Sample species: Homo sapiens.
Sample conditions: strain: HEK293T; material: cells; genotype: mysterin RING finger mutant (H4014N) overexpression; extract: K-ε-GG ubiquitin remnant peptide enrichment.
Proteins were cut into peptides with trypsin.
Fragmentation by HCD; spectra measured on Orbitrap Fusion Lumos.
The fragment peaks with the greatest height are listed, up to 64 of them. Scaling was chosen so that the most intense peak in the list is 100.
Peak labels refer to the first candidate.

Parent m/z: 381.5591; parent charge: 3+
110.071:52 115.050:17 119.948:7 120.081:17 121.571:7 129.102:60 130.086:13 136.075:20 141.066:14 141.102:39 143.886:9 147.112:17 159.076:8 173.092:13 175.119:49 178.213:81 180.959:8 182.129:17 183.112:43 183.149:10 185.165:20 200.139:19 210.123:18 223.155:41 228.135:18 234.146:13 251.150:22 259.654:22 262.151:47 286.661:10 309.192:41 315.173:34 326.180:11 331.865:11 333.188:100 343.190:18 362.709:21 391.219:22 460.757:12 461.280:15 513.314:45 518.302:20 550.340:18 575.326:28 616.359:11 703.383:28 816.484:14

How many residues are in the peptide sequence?
9 residues in total.

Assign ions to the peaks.
175.119 y1 +R; 262.151 y2 +S; 333.188 y3 +A; 575.326 y4 +K[GG]; 703.383 y5 +Q; 816.484 y6 +L; 228.135 b2 +QV; 315.173 y3-H2O; 343.190 y5-H2O++; 210.123 b2-H2O; 309.192 b3-H2O; 550.340 b5-H2O; 200.139 a2

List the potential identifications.
1. QVVLQK[GG]ASR (confidence 0.99)

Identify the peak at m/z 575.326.
Assignment for m/z 575.326: y4, i.e. the last 4 residues (KASR), charge 1+.

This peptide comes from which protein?
Rap guanine nucleotide exchange factor 6 (RAPGEF6, Q8TEU7), residues 530 to 538.